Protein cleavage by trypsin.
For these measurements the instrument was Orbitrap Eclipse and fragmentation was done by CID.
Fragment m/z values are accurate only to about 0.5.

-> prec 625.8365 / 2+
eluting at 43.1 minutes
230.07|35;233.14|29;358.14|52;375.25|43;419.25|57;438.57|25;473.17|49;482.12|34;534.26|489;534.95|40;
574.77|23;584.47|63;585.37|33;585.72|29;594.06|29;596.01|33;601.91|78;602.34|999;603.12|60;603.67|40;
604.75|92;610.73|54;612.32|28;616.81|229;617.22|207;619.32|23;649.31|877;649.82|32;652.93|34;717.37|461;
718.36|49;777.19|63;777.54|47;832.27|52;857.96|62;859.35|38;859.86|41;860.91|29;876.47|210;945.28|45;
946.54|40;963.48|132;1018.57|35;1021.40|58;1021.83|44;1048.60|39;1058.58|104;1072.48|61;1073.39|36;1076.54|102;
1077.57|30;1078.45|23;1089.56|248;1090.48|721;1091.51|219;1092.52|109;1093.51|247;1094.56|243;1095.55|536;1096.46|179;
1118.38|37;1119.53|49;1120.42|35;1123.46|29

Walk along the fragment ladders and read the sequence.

A precursor at m/z 625.8365 with charge 2+ means a neutral mass of 1249.658 Da.

y ladder, starting at 19.018 for water plus a proton, read from the C-terminus:
y? 375.25: +356.23 = a gap that this step does not resolve
y? 602.34: +227.09 = a gap consistent with A + R, or L/I + N, or Q + V
y? 717.37: +115.03 = D
Subtracting the last y ion from MH+: 533.30 = a gap consistent with D + N, or Q + T, after taking off the terminal +304.21

The b ions, taken from the N-terminus, build up from a proton (1.007):
b1 419.25: +418.24 = N with the terminal +304.21
b2 534.26: +115.01 = D
b3 649.31: +115.05 = D
b5 876.47: +227.16 = a gap consistent with A + R, or L/I + N, or Q + V
b6 963.48: +87.01 = S
b7 1076.54: +113.06 = L/I
Taking water and the last b ion from MH+ leaves 156.12 = R

Together the steps give (tmtpro)-NDD(227.16 Da)SLR, with each open stretch written as its mass. L = Leu or Ile.

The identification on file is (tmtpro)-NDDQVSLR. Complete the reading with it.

227.16 = QV (calculated 227.127)
The whole peptide comes to 1249.659 Da, against 1249.658 measured.

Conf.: 99%
Fragment assignments: 375.25: y3 | 602.34: y5 | 717.37: y6 | 419.25: b1 | 534.26: b2 | 649.31: b3 | 876.47: b5 | 963.48: b6 | 1076.54: b7 | 358.14: y3-NH3 | 859.35: b5-NH3 | 1058.58: b7-H2O | 616.81: prec-H2O++ | 718.36: y6 13C | 1077.57: b7 13C